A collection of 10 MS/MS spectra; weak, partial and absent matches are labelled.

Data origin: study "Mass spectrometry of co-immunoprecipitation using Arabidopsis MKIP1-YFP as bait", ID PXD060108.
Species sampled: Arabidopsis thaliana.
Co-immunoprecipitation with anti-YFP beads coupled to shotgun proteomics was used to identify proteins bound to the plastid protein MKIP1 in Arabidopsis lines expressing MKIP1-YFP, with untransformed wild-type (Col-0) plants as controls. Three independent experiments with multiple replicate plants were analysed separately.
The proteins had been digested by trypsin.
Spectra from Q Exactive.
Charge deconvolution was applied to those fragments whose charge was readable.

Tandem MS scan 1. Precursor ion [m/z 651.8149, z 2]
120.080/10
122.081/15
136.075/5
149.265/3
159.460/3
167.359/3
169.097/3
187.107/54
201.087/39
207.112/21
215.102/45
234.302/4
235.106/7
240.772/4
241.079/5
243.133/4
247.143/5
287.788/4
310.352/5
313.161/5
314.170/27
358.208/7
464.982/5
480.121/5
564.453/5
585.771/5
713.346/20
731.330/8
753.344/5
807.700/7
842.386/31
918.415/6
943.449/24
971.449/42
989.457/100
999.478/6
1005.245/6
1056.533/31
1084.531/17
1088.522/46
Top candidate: DVVFEYPVIEA with a sodium ion in place of a proton (+21.982 Da) (unlocalised)
Assignment confidence: fairly high, 90%
Protein's organism: Arabidopsis thaliana
Labelled peaks:
- y2, 241.079
- y6, 713.346
- y7, 842.386
- y8, 989.457
- y9, 1088.522
- b2, 215.102
- b3, 314.170
- b6, 753.344
- y8-H2O, 971.449
- a2, 187.107
- int(VF), 247.143
- F immonium, 120.080
- Y immonium, 136.075

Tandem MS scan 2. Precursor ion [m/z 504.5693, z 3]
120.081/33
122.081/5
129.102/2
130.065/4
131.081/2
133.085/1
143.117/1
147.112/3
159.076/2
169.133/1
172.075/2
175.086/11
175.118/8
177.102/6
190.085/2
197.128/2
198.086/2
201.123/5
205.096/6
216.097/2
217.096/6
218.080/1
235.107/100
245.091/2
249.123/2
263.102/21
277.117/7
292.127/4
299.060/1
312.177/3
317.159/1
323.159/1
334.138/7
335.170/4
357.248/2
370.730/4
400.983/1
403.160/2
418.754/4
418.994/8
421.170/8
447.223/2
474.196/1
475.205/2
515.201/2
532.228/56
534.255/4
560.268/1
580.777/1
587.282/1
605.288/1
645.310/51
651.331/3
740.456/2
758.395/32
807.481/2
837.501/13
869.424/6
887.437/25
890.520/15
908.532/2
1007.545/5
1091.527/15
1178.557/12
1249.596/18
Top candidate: DFASGFELLGM[Dioxidation]HR
Assignment confidence: fairly high, 90%
Modified residues: dioxidation on M11 | Mass error: -0.9 ppm | Residues the ladder does not order: D1-F2, G5-F6
Labelled peaks:
- y1, 175.118
- y2, 312.177
- y3, 475.205
- y4, 532.228
- y5, 645.310
- y5²⁺, 323.159
- y6, 758.395
- y7, 887.437
- y9, 1091.527
- y10, 1178.557
- y11, 1249.596
- b2, 263.102
- b3, 334.138
- b4, 421.170
- y4-NH3, 515.201
- y7-H2O, 869.424
- y10-H2O²⁺, 580.777
- b2-H2O, 245.091
- b4-H2O, 403.160
- a2, 235.107
- int(AS-CO), 131.081
- int(AS), 159.076
- int(GF-CO), 177.102
- int(ASG-H2O), 198.086
- int(GF), 205.096
- int(ASG), 216.097
- int(FE-CO), 249.123
- int(FE), 277.117
- int(SGF), 292.127
- int(GFEL), 447.223
- F immonium, 120.081

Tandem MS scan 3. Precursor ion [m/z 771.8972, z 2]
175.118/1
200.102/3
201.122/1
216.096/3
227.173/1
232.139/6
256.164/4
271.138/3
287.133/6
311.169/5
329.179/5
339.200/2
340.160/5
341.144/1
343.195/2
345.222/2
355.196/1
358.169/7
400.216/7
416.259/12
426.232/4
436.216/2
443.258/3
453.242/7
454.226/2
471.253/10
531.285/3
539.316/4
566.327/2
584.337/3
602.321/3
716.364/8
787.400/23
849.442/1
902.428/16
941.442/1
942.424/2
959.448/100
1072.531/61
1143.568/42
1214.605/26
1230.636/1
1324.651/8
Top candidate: LSQAALGDANADAIGR
Assignment confidence: high, 99%
Modified residues: none | Mass error: +0.0 ppm | Residues the ladder does not order: L1-S2
Labelled peaks:
- y1, 175.118
- y2, 232.139
- y3, 345.222
- y4, 416.259
- y5, 531.285
- y6, 602.321
- y7, 716.364
- y8, 787.400
- y9, 902.428
- y10, 959.448
- y11, 1072.531
- y12, 1143.568
- y13, 1214.605
- b2, 201.122
- b3, 329.179
- b4, 400.216
- b5, 471.253
- b6, 584.337
- y10-H2O, 941.442
- y10-NH3, 942.424
- y14-H2O, 1324.651
- b3-H2O, 311.169
- b5-H2O, 453.242
- b5-NH3, 454.226
- b6-H2O, 566.327
- a5, 443.258
- int(QA), 200.102
- int(SQ), 216.096
- int(AAL), 256.164
- int(QAA), 271.138
- int(SQA), 287.133
- int(SQAA), 358.169

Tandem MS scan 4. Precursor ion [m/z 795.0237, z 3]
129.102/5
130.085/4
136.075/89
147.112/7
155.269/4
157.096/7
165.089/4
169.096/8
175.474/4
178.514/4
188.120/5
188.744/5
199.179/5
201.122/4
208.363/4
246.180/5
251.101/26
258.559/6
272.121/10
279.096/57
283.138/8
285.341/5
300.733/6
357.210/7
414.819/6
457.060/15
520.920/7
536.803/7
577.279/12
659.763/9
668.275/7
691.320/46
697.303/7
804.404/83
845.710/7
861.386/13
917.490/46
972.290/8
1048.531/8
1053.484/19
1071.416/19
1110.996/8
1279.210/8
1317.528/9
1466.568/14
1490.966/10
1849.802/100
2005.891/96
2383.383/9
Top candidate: YDVGVEEAGEYTMILNSDEVK, carrying a sodium ion in place of a proton (+21.982 Da) at an undetermined site
Assignment confidence: fairly high, 90%
Labelled peaks:
- y1, 147.112
- y2, 246.180
- y5, 577.279
- y6, 691.320
- y7, 804.404
- y8, 917.490
- y9, 1048.531
- y16, 1849.802
- y18, 2005.891
- b2, 279.096
- b10, 1071.416
- b13, 1466.568
- y1-H2O, 129.102
- y1-NH3, 130.085
- y3-H2O, 357.210
- b12-H2O, 1317.528
- a2, 251.101
- int(VG), 157.096
- int(DVG), 272.121
- Y immonium, 136.075

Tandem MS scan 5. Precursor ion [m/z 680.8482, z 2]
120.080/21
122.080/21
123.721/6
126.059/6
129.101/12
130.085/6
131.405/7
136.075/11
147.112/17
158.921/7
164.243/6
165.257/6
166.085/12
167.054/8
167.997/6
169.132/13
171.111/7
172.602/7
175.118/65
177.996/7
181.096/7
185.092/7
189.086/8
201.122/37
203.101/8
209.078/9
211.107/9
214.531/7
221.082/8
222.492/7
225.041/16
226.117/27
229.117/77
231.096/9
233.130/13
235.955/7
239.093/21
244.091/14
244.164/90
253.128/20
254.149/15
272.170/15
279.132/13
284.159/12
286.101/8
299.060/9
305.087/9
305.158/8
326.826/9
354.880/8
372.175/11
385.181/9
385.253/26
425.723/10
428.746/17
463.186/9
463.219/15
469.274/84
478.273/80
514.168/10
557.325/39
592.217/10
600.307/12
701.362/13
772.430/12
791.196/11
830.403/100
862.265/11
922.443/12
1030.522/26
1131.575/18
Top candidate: LDTSLETMPQPK via the M+1 peak
Assignment confidence: high, 99%
Modified residues: none | Residues the ladder does not order: L1-D2, S4-L5, P9-Q10
Labelled peaks:
- y1, 147.112
- y2, 244.164
- y4, 469.274
- y5, 600.307
- y6, 701.362
- y7, 830.403
- y9, 1030.522
- y10, 1131.575
- b2, 229.117
- y1-H2O, 129.101
- y1-NH3, 130.085
- b2-H2O, 211.107
- a2, 201.122

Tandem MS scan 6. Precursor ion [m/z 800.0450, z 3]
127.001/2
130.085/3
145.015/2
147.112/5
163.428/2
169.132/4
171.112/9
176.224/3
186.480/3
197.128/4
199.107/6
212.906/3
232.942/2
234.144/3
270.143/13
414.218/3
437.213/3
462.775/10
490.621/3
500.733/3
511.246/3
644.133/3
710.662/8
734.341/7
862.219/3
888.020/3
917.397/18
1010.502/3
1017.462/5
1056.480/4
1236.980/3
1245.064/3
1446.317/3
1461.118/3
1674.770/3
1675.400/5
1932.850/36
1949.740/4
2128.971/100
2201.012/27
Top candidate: TPAPVVTEASSEESGNTATAESIK with a sodium ion in place of a proton (+21.982 Da) (unlocalised)
Assignment confidence: low, 40%
Labelled peaks:
- y1, 147.112
- y18²⁺, 917.397
- y19, 1932.850
- y21, 2128.971
- b2, 199.107
- b3, 270.143
- y1-NH3, 130.085
- y21-NH3²⁺, 1056.480
- a2, 171.112
- int(PV-CO), 169.132
- int(PV), 197.128

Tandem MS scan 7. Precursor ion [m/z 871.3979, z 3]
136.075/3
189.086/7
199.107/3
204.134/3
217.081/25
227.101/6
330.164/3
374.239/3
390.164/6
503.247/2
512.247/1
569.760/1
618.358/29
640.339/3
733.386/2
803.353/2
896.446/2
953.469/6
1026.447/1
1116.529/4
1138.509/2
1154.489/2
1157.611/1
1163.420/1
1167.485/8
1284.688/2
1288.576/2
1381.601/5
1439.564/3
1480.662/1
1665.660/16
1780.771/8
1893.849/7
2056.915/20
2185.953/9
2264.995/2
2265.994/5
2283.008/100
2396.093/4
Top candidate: SEIPEYLNGEVAGDYGYDPFGLGK plus a sodium ion in place of a proton (+21.982 Da), site not determined
Assignment confidence: fairly high, 90%
Labelled peaks:
- y2, 204.134
- y4, 374.239
- y6, 618.358
- y7, 733.386
- y8, 896.446
- y9, 953.469
- y10, 1116.529
- y13, 1381.601
- y14, 1480.662
- y17, 1780.771
- y18, 1893.849
- y19, 2056.915
- y20, 2185.953
- y21, 2283.008
- y22, 2396.093
- b2, 217.081
- b3, 330.164
- y21-H2O, 2264.995
- y21-NH3, 2265.994
- a2, 189.086
- int(PE-CO), 199.107
- int(PE), 227.101
- int(PEY), 390.164
- int(IPEY), 503.247
- Y immonium, 136.075

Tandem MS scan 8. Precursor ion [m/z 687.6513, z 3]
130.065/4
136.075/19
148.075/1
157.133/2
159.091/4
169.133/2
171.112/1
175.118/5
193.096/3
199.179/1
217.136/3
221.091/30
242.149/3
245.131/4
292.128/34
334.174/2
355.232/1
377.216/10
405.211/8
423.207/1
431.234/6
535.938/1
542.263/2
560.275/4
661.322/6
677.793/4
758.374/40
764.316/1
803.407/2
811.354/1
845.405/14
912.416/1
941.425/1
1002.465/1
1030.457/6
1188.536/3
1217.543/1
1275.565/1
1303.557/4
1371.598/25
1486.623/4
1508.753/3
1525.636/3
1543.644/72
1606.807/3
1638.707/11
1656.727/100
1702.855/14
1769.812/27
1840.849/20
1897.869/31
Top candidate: YGAIIGDFNGWSPTENAAR plus a sodium ion in place of a proton (+21.982 Da), site not determined
Assignment confidence: fairly high, 90%
Labelled peaks:
- y1, 175.118
- y4, 431.234
- y5, 560.275
- y6, 661.322
- y7, 758.374
- y8, 845.405
- y8²⁺, 423.207
- y13, 1486.623
- y14, 1543.644
- y15, 1656.727
- y16, 1769.812
- y17, 1840.849
- y18, 1897.869
- b2, 221.091
- b3, 292.128
- b4, 405.211
- b10, 1030.457
- b12, 1303.557
- y5-H2O, 542.263
- y14-H2O, 1525.636
- y15-H2O, 1638.707
- y17-NH3²⁺, 912.416
- a2, 193.096
- a4, 377.216
- a10, 1002.465
- a12, 1275.565
- int(IG), 171.112
- int(GAI), 242.149
- int(GAII), 355.232
- Y immonium, 136.075
- W immonium, 159.091

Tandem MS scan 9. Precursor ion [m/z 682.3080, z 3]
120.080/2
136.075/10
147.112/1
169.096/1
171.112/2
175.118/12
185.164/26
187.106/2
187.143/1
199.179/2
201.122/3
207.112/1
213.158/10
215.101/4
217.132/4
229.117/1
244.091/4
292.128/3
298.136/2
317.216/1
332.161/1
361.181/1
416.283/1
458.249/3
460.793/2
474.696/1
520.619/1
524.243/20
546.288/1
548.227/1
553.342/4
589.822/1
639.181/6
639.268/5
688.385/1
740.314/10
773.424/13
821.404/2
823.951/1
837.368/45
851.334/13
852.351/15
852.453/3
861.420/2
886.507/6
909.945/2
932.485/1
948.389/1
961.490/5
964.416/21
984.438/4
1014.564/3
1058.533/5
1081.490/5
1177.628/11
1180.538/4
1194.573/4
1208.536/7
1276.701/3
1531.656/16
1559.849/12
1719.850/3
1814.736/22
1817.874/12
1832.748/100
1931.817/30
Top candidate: IVEGDAEDLPFPTDYADR and a sodium ion in place of a proton (+21.982 Da), position not fixed by the fragments
Assignment confidence: fairly high, 90%
Labelled peaks:
- y1, 175.118
- y3, 361.181
- y4, 524.243
- y5, 639.268
- y6, 740.314
- y7, 837.368
- y8, 984.438
- y9, 1081.490
- y10, 1194.573
- y13, 1531.656
- y15²⁺, 852.351
- y16, 1832.748
- y17, 1931.817
- b2, 213.158
- b8, 851.334
- b9, 964.416
- b11, 1208.536
- y16-H2O, 1814.736
- a2, 185.164
- a11, 1180.538
- int(VE-CO), 201.122
- int(VE), 229.117
- int(GDA), 244.091
- int(PTDYA), 548.227
- F immonium, 120.080
- Y immonium, 136.075

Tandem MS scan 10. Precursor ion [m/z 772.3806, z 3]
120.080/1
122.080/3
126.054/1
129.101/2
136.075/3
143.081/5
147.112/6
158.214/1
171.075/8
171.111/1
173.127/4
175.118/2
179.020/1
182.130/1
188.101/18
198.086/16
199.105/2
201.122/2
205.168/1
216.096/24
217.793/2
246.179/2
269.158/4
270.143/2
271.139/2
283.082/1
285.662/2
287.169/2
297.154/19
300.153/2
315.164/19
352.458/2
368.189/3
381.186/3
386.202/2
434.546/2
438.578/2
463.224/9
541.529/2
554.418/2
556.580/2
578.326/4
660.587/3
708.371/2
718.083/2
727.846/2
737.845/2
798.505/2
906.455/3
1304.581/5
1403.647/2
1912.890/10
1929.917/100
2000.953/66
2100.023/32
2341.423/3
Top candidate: NTVAPTTQVVYSQNPDANFVK with a sodium ion in place of a proton (+21.982 Da); the site is not settled
Assignment confidence: low, 40%
Labelled peaks:
- y1, 147.112
- y2, 246.179
- y5, 578.326
- y11, 1304.581
- y12, 1403.647
- y17, 1929.917
- y18, 2000.953
- y19, 2100.023
- b2, 216.096
- b3, 315.164
- b4, 386.202
- y1-H2O, 129.101
- y17-NH3, 1912.890
- b2-H2O, 198.086
- b3-H2O, 297.154
- b4-H2O, 368.189
- a2, 188.101
- a3, 287.169
- int(VA), 171.111
- int(TV-CO), 173.127
- int(PT), 199.105
- int(TV), 201.122
- int(APT), 270.143
- int(PTT), 300.153
- F immonium, 120.080
- Y immonium, 136.075